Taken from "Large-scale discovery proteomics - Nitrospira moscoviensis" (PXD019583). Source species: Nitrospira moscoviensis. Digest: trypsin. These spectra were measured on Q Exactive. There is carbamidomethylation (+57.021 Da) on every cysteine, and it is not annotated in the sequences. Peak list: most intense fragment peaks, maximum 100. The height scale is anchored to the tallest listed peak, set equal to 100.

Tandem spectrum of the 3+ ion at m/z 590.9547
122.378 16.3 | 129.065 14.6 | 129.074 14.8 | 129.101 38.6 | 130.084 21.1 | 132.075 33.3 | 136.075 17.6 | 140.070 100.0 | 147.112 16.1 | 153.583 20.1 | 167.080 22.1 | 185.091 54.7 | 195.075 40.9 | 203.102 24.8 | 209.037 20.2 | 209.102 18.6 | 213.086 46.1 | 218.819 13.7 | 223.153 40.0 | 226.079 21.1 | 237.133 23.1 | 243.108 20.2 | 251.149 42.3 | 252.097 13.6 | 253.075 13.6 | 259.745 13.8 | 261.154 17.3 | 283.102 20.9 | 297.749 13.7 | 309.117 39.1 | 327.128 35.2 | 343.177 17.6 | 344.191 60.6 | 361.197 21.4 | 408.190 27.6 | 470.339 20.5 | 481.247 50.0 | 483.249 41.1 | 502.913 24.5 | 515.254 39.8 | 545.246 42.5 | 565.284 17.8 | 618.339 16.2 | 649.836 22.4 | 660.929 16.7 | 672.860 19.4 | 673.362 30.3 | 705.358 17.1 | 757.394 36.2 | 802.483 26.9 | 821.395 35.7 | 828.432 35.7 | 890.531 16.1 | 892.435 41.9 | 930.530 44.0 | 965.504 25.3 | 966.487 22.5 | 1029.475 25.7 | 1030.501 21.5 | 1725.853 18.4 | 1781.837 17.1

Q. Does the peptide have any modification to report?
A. Yep: oxidation on M13.

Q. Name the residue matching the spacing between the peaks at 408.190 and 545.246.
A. The gap comes to 137.056. The residue that fits is histidine (H), residue mass 137.059.

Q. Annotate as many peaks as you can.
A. y(1)+ (147.112), y(3)+ (261.154), y(4)+ (408.190), y(5)+ (545.246), y(7)+ (821.395), y(8)+ (892.435), y(9)+ (1029.475), y(9)++ (515.254), y(12)++ (649.836), y(1)-H2O+ (129.101), y(1)-NH3+ (130.084), y(4)-CH4SO+ (344.191), y(5)-CH4SO+ (481.247), y(7)-CH4SO+ (757.394), y(8)-CH4SO+ (828.432), y(9)-CH4SO++ (483.249), y(13)-NH3++ (705.358), b(2)-H2O+ (213.086), b(3)-H2O+ (327.128), a(2)+ (203.102), imm(Y) (136.075)

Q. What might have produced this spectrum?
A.
1) ETNQGLVHAYIHM[Oxidation]GGK	very strong

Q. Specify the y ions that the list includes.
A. y1, y3, y4, y5, y7, y8, y9 and y12.

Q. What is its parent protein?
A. Elongation factor Ts (tsf, A0A0K2GC36), residues 55 to 70.

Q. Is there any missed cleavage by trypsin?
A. It has none.